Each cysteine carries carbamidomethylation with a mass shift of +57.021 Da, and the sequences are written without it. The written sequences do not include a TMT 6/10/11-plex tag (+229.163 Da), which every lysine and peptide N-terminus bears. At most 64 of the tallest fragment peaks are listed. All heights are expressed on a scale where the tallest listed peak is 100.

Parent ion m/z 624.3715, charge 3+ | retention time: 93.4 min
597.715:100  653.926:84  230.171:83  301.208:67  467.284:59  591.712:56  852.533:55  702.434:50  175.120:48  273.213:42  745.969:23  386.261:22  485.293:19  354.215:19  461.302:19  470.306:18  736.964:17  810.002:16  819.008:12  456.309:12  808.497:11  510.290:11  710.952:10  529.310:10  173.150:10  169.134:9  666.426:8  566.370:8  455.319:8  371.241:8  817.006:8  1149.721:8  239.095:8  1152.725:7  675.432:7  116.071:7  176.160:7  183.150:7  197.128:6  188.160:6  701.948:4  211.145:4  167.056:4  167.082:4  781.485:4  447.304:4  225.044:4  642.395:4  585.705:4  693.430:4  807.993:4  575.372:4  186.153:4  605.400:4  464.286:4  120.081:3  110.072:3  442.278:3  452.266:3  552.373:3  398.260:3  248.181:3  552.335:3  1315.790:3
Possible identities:
1) APS(+79.97)PKPLLSAPVR - near certain, 99%
Precursor error: +4.2 ppm | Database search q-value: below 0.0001 | Protein match: Kinase non-catalytic C-lobe domain-containing protein 1 (Kndc1, Q0KK55) | Location: 265-277 | Taxon: Mus musculus | Residues whose order the peaks leave open: P6-L7, P11-V12
Labelled peaks:
597.715:100 [unknown]  653.926:84 [y(10)^2]  230.171:83 [whole tag]  301.208:67 [b(1)]  467.284:59 [b(3)-H3PO4]  591.712:56 [precursor-H3PO4^3]  852.533:55 [y(8)]  702.434:50 [unknown]  175.120:48 [y(1)]  273.213:42 [a(1)]  745.969:23 [unknown]  386.261:22 [unknown]  485.293:19 [unknown]  354.215:19 [y(3)-NH3]  461.302:19 [b(5)-H3PO4^2]  470.306:18 [unknown]  736.964:17 [y(12)-H3PO4^2]  810.002:16 [unknown]  819.008:12 [unknown]  456.309:12 [unknown]  808.497:11 [unknown]  510.290:11 [b(5)^2]  710.952:10 [unknown]  529.310:10 [y(5)]  173.150:10 [unknown]  169.134:9 [int(PV-CO)]  666.426:8 [b(9)-H3PO4^2]  566.370:8 [b(7)-H3PO4^2]  455.319:8 [int(PK)]  371.241:8 [y(3)]  817.006:8 [unknown]  1149.721:8 [unknown]  239.095:8 [unknown]  1152.725:7 [unknown]  675.432:7 [unknown]  116.071:7 [unknown]  176.160:7 [unknown]  183.150:7 [int(PL-CO)]  197.128:6 [int(PV)]  188.160:6 [unknown]  701.948:4 [b(10)-H3PO4^2]  211.145:4 [int(PL)]  167.056:4 [unknown]  167.082:4 [unknown]  781.485:4 [unknown]  447.304:4 [unknown]  225.044:4 [unknown]  642.395:4 [y(6)]  585.705:4 [unknown]  693.430:4 [unknown]  807.993:4 [unknown]  575.372:4 [unknown]  186.153:4 [unknown]  605.400:4 [y(9)^2]  464.286:4 [unknown]  120.081:3 [unknown]  110.072:3 [unknown]  442.278:3 [y(4)]  452.266:3 [unknown]  552.373:3 [int(PKP)]  398.260:3 [b(2)]  248.181:3 [unknown]  552.335:3 [unknown]  1315.790:3 [unknown]

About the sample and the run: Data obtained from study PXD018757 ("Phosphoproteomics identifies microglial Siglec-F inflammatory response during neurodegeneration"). Species of origin: Mus musculus. The sample: method: TMT labelled, phosphopeptide enrichment, LC-MS/MS. Protease: trypsin. Fragmentation mode: HCD.